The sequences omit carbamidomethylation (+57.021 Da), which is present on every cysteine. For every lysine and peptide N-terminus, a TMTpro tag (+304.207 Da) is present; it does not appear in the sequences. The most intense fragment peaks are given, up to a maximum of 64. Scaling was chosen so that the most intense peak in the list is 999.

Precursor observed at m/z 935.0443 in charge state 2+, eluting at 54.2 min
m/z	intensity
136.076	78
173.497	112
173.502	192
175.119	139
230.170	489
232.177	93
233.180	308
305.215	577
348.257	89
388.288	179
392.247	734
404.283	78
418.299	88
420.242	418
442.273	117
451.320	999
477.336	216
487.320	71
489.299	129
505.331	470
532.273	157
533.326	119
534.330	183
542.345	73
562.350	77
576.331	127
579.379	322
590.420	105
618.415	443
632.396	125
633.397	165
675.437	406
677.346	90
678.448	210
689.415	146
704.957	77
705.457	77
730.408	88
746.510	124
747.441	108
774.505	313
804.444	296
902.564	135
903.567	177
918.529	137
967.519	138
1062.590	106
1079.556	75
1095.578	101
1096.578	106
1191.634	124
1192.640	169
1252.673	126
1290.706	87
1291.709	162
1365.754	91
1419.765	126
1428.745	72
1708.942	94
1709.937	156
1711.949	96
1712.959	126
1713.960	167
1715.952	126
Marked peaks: y(1) 451.32, b(1) 392.25, tag ion 305.22, b(2) 505.33, b(3) 618.42, b(4) 675.44, y(2) 579.38, b(5) 774.51, a(2) 477.34, y(3) 678.45, b(8) 13C 1192.64, y(5) 967.52, b(6) 902.56, a(5) 746.51, b(8) 1191.63, b(7) 1062.59, y(6) 13C 1096.58, a(3) 590.42, y(6) 1095.58, b(9) 1290.71, y(2)-NH3 562.35, b(2)-H2O 487.32
Match: SILGVQCEVQK [very high, 99%]
Monoisotopic mass: 1868.0687 Da | Error: +2.9 ppm | Matched intensity: 50% | Cleavages seen: 10 of 10 | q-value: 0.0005 | Source protein: Teneurin transmembrane protein 4 (Tenm4, A0ABK0LJN5) | Location: 2613-2623 | Species: Rattus norvegicus | Observed mass: 1868.074 Da | Order not shown by the fragments: none

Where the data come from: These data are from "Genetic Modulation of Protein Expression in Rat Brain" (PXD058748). The biological source of the sample is Rattus norvegicus. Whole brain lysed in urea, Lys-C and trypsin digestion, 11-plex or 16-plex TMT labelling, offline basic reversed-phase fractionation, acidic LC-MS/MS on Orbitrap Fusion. Recorded for this sample: material: whole brain. The peptides result from digestion with trypsin. Mass spectrometer Orbitrap Fusion, fragmentation HCD.